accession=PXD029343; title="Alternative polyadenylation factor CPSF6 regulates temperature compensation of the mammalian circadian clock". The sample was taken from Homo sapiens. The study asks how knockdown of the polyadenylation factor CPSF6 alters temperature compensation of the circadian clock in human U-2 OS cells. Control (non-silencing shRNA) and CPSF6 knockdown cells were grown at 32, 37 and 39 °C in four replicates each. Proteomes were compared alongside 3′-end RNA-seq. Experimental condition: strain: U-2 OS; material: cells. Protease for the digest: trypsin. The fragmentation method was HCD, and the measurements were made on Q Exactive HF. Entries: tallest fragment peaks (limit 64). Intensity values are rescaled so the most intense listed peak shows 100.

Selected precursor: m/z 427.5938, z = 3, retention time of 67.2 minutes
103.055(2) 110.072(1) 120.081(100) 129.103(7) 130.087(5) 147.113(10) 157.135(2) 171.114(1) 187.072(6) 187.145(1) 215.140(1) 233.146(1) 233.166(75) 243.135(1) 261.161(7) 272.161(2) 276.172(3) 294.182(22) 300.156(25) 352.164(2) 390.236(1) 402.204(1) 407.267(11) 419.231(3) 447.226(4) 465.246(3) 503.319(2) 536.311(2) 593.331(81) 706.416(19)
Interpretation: HDVIVTIITAAK
Chance of being right: 0.90
Modified residues: none | Chemical formula: C58H101N15O17 | Precursor error: +7.5 ppm | Explained intensity: 8% | Bonds covered: 5 of 11 | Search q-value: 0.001 | Source protein: Sister chromatid cohesion protein PDS5 homolog A (PDS5A, Q29RF7) | Position in protein: 378-389 | Observed mass: 1279.760 Da | Residues the ladder does not order: H1-V3, V5-I7, T9-A11
Peak assignments:
147.11,y1
390.24,y4
503.32,y5
352.16,b3
465.25,b4
129.10,y1-H2O
130.09,y1-NH3
272.16,y3-NH3
110.07,Imm-H